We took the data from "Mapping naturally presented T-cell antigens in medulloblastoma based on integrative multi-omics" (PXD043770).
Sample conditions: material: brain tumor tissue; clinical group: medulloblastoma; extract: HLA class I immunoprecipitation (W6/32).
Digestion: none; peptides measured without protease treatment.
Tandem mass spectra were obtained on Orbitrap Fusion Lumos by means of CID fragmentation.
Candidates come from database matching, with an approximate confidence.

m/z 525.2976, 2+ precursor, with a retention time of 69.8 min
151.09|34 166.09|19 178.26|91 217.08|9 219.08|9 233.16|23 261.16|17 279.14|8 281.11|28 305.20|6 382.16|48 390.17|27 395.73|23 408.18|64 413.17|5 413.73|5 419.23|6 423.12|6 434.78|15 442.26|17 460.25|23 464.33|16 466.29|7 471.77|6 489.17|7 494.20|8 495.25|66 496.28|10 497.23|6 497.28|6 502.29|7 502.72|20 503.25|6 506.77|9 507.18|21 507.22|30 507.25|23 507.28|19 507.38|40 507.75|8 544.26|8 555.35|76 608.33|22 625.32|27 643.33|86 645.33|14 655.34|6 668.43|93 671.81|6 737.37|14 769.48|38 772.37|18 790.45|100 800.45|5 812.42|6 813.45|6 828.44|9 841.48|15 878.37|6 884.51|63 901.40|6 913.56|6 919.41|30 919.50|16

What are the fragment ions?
[(166.09, "y1"), (281.11, "y2"), (382.16, "y3"), (442.26, "b4"), (495.25, "y4"), (555.35, "b5"), (608.33, "y5"), (668.43, "b6"), (737.37, "y6"), (769.48, "b7"), (884.51, "b8")]

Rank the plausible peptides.
  KALEIITDF | almost certain

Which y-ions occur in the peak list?
y1, y2, y3, y4, y5 and y6.